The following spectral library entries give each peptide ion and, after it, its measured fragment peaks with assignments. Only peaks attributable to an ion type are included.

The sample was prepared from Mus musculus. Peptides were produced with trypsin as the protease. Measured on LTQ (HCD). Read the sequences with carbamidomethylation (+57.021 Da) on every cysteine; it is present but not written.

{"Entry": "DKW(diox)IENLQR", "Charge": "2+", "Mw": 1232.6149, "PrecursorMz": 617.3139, "MZ": [175.119, 226.118, 227.103, 244.129, 303.177, 416.260, 444.187, 461.207, 462.198, 530.305, 559.801, 659.347, 772.430, 973.474, 990.500], "relInt": [52, 54, 9, 23, 17, 13, 9, 19, 28, 32, 24, 100, 92, 54, 98], "ion": ["y1", "b2-18", "b2-17", "b2", "y2", "y3", "b3-18", "internal-W(diox)IE", "b3", "y4", "y8^2", "y5", "y6", "y7-17", "y7"]}
Estimated confidence: 90%

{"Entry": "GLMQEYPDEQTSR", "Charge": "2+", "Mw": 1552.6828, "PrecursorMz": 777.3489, "MZ": [136.075, 143.118, 171.113, 175.119, 212.103, 213.087, 230.113, 240.097, 258.108, 260.106, 262.150, 302.153, 363.198, 389.148, 403.160, 413.184, 416.693, 421.171, 430.211, 470.187, 491.256, 498.225, 531.259, 541.242, 542.227, 559.254, 602.288, 617.769, 620.299, 718.298, 722.317, 735.326, 814.366, 815.354, 832.378, 978.414, 995.441, 1106.474, 1124.484, 1234.533, 1235.516, 1252.542, 1383.583], "relInt": [4, 8, 5, 3, 1, 1, 2, 3, 7, 19, 3, 5, 4, 10, 1, 2, 7, 3, 2, 2, 7, 2, 2, 2, 2, 5, 2, 7, 23, 2, 2, 6, 2, 3, 100, 2, 53, 7, 36, 3, 10, 11, 3], "ion": ["Imm-Y", "a2", "b2", "y1", "internal-QT-18", "internal-PD", "internal-QT", "internal-QE-18", "internal-QE", "internal-MQ", "y2", "b3", "y3", "internal-MQE", "internal-QEY-18", "b4-17", "y7^2", "internal-QEY", "b4", "internal-PDEQ", "y4", "y8^2", "a5", "b5-18", "b5-17", "b5", "y5-18", "y10-18^2", "y5", "y6-17", "b6", "y6", "y7-18", "y7-17", "y7", "y8-17", "y8", "y9-18", "y9", "y10-18", "y10-17", "y10", "y11"]}
Estimated confidence: 99%

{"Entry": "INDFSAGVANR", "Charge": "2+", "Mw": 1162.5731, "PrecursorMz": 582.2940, "MZ": [143.118, 158.092, 171.113, 175.119, 200.139, 202.082, 211.108, 228.134, 230.077, 235.108, 263.102, 272.135, 289.161, 325.150, 326.132, 343.160, 360.199, 377.145, 459.267, 464.178, 516.289, 570.299, 587.326, 656.345, 657.331, 674.357, 821.425, 918.441, 936.453, 1033.471, 1050.495], "relInt": [17, 4, 5, 19, 4, 3, 12, 21, 13, 7, 4, 4, 5, 2, 6, 35, 15, 9, 6, 2, 48, 3, 44, 4, 2, 100, 55, 4, 79, 5, 39], "ion": ["internal-VA-28", "y1-17", "internal-VA", "y1", "a2", "internal-ND-28", "b2-17", "b2", "internal-ND", "internal-FS", "internal-DF", "y2-17", "y2", "b3-18", "b3-17", "b3", "y3", "internal-NDF", "y4", "internal-NDFS", "y5", "y6-17", "y6", "y7-18", "y7-17", "y7", "y8", "y9-18", "y9", "y10-17", "y10"]}
Estimated confidence: 99%

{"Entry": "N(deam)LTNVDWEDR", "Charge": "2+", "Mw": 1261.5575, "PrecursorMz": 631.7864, "MZ": [159.092, 175.119, 198.087, 201.123, 215.139, 216.098, 229.118, 273.119, 290.145, 302.113, 312.155, 315.166, 330.166, 419.188, 426.198, 427.182, 444.208, 526.250, 543.277, 565.760, 588.239, 605.267, 702.283, 703.269, 720.294, 819.362, 916.378, 933.405, 1016.439, 1017.425, 1034.453], "relInt": [3, 29, 3, 81, 7, 25, 28, 3, 20, 3, 10, 5, 11, 12, 7, 7, 3, 4, 4, 3, 3, 71, 3, 5, 100, 59, 7, 49, 3, 6, 56], "ion": ["Imm-W", "y1", "internal-TN-18", "a2", "internal-LT", "internal-TN", "b2", "y2-17", "y2", "internal-DW", "b3-18", "internal-TNV", "b3", "y3", "b4-18", "b4-17", "b4", "b5-17", "b5", "y9-17^2", "y4-17", "y4", "y5-18", "y5-17", "y5", "y6", "y7-17", "y7", "y8-18", "y8-17", "y8"]}
Estimated confidence: 98%